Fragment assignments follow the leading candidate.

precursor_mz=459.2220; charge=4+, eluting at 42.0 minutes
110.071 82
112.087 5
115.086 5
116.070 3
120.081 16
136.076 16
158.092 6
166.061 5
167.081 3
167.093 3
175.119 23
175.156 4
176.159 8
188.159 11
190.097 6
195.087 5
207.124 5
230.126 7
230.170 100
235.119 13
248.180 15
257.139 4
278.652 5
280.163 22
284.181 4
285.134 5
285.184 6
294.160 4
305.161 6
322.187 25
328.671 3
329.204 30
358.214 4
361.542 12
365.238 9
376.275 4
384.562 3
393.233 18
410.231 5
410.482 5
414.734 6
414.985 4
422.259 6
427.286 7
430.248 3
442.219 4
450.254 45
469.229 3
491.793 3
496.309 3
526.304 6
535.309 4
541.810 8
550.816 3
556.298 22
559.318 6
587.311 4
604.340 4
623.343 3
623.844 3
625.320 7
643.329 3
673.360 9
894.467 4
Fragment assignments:
175.119 → y1 +R
322.187 → y2 +F
230.126 → y3^2 +H
556.298 → y4 +P
278.652 → y4^2
393.233 → b1 +[TMT6plex]-Y
450.254 → b2 +G
587.311 → b3 +H
294.160 → b3^2
158.092 → y1-NH3
305.161 → y2-NH3
442.219 → y3-NH3
625.320 → y5-H3PO4
491.793 → y6-H3PO4^2
328.671 → b4-H3PO4^2
365.238 → a1
422.259 → a2
559.318 → a3
167.093 → internal GH-CO
195.087 → internal GH
207.124 → internal PH-CO
235.119 → internal PH
257.139 → internal HF-CO
285.134 → internal HF
110.071 → imm(H)
112.087 → imm(R-NH3)
120.081 → imm(F)
136.076 → imm(Y)
230.170 → whole tag
Putative peptide: [TMT6plex]-YGHS[Phospho]K[TMT6plex]S[Phospho]PHFR (confidence 0.99)
PTMs: a TMT 6/10/11-plex tag on the N-terminus, phosphorylation on S4, a TMT 6/10/11-plex tag on K5 and phosphorylation on S6
Theoretical neutral mass: 1832.8530 Da
Precursor error: +3.2 ppm
Source protein: Probable RNA-binding protein 23 (RBM23, Q86U06)
Location: 137-146

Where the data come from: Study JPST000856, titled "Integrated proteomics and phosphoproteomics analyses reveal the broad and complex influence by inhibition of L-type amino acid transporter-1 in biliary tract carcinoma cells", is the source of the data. Origin (species): Homo sapiens. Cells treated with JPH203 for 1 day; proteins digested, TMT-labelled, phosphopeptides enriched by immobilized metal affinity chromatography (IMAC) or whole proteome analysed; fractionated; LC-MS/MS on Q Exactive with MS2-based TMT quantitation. Sample conditions: strain: KKU-100; material: biliary tract cancer cells; extract: IMAC phosphopeptide enrichment. Enzyme: trypsin. Acquired on Q Exactive.